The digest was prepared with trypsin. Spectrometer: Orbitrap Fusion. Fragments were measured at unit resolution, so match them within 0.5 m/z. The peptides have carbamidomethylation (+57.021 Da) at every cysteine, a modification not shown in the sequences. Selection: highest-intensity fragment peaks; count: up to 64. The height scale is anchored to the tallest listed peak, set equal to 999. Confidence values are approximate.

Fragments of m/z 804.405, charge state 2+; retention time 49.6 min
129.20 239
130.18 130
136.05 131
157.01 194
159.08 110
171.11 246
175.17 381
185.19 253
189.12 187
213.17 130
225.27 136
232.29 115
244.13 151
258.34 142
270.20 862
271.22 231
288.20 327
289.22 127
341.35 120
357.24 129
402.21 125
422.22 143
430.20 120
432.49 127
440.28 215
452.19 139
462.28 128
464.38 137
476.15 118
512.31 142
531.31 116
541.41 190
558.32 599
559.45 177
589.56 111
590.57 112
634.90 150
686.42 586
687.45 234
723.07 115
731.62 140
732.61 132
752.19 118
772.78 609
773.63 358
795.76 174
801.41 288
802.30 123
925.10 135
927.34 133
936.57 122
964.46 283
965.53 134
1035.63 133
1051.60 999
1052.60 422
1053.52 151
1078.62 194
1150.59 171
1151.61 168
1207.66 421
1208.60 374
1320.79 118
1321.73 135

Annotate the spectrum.
175.17 y1 | 558.32 y5 | 686.42 y6 | 801.41 y7 | 964.46 y8 | 1051.60 y9 | 1150.59 y10 | 1207.66 y11 | 1320.79 y12 | 189.12 b2 | 288.20 b3 | 171.11 b2-18 | 270.20 b3-18 | 440.28 b5-18 | 136.05 Imm-Y | 559.45 y5 iso1 | 687.45 y6 iso1 | 802.30 y7 iso1 | 965.53 y8 iso1 | 1052.60 y9 iso1 | 1208.60 y11 iso1

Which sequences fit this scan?
* STVLGVSYDQPGQTR	near certain

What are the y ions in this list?
y1, y5, y6, y7, y8, y9, y10, y11 and y12.

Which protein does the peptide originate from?
Luciferase-like protein (MSMEI_0997, I7FXG3), residues 243 to 257; it is shared, with other genes numbering 1.

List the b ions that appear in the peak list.
b2 and b3.

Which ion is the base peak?
The ion y9 accounts for m/z 1051.60: the last 9 residues (SYDQPGQTR), charge 1+.